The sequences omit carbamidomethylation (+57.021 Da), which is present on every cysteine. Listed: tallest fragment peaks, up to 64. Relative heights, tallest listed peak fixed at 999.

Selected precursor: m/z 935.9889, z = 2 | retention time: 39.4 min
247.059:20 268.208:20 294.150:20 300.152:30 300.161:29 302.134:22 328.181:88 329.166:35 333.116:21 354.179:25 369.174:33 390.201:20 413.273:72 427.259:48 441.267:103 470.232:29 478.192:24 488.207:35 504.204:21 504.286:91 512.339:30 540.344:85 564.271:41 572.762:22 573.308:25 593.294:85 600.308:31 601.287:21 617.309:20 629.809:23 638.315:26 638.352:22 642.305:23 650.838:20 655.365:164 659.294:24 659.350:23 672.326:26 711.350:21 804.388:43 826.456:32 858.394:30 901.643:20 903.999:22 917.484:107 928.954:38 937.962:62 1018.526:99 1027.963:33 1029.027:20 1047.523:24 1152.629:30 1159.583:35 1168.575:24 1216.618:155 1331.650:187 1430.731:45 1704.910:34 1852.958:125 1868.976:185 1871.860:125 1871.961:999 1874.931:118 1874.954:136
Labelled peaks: y2 +M[Oxidation]K = 294.150; y5 +DAL = 593.294; y9 = 1018.526; y11 +PT = 1216.618; y12 +D = 1331.650; y13 +V = 1430.731; b3 +VLD = 328.181; b4 +I = 441.267; b5 +V = 540.344; b6 +D = 655.365; y3-17 = 390.201; y11-64 = 1152.629; y11-17(2+) = 600.308; a4 = 413.273; precursor-64(2+) = 903.999; int DAL = 300.152
Putative peptide: VLDIVDPTPQTVDALM[Oxidation]K (confidence 90%)
Modifications: oxidation on M16
Calculated monoisotopic mass: 1869.9758 Da
Matched intensity: 29%
Cleavages seen: 7 of 16
From protein: Small ribosomal subunit protein uS10 (rpsJ, B8H4D3)
Protein's organism: Caulobacter vibrioides

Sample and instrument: The sample material stems from Caulobacter vibrioides NA1000. Sample conditions: strain: NA1000; material: whole cells. The peptides result from digestion with trypsin. For these measurements the instrument was timsTOF Pro.